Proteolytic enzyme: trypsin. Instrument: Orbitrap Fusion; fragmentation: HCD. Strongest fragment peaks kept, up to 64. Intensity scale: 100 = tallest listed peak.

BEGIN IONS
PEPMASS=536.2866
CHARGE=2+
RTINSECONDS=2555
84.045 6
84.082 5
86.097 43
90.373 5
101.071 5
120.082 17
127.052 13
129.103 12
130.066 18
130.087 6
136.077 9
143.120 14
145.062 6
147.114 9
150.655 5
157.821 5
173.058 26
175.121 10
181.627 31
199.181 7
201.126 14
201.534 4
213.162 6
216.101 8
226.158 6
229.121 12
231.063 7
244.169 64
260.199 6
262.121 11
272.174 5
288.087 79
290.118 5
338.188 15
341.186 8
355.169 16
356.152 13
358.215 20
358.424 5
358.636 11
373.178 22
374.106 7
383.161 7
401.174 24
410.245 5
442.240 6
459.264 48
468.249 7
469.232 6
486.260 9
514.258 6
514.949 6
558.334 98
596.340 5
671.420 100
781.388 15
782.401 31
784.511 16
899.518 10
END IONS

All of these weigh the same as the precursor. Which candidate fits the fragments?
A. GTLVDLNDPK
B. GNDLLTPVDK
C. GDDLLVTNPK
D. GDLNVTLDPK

Selected: C, GDDLLVTNPK.

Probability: 0.99
Fragment ions:
imm K-17 84.082
imm L/I 86.097
y1-18 129.103
y1-17 130.087
a2 145.062
y1 147.114
b2 173.058
int. VT 201.126
int. LV 213.162
int. TN 216.101
y2-18 226.158
int. DL 229.121
int. DD 231.063
y2 244.169
b3 288.087
y3-17 341.186
y3 358.215
a4 373.178
b4-18 383.161
b4 401.174
y4-17 442.240
y4 459.264
a5 486.260
b5 514.258
y5 558.334
y6 671.420
y7 784.511